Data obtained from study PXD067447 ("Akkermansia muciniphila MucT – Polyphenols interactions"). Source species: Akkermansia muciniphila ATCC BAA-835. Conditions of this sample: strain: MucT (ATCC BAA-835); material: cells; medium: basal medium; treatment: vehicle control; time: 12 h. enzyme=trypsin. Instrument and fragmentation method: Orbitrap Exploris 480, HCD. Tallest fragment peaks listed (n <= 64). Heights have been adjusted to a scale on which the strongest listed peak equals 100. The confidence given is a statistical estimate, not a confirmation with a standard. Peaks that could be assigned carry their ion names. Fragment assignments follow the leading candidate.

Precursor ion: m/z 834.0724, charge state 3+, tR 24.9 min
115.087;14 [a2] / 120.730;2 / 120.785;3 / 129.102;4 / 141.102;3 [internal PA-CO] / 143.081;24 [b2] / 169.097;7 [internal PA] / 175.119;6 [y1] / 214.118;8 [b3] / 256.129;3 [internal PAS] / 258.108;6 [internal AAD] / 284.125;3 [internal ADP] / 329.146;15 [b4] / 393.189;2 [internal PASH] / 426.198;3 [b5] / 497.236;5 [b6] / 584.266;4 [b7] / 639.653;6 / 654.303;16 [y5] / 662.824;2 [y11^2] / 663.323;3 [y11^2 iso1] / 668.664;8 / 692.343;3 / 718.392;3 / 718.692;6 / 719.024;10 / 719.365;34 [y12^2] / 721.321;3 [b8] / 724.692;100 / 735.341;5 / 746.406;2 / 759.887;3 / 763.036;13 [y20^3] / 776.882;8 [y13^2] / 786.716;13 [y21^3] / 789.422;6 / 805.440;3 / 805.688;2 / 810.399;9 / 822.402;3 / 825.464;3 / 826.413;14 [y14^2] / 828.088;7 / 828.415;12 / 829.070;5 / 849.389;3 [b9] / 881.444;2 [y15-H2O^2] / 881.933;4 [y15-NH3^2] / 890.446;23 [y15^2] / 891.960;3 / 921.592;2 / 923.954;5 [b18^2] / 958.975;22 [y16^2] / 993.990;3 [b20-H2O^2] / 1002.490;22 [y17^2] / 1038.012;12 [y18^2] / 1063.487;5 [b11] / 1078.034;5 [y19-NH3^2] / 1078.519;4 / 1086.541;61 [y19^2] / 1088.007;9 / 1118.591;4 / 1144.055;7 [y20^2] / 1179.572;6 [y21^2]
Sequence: AAADPASHQVDIALTRNDGTC[+71.0371]FR (70%)
Measured neutral mass: 2499.195 Da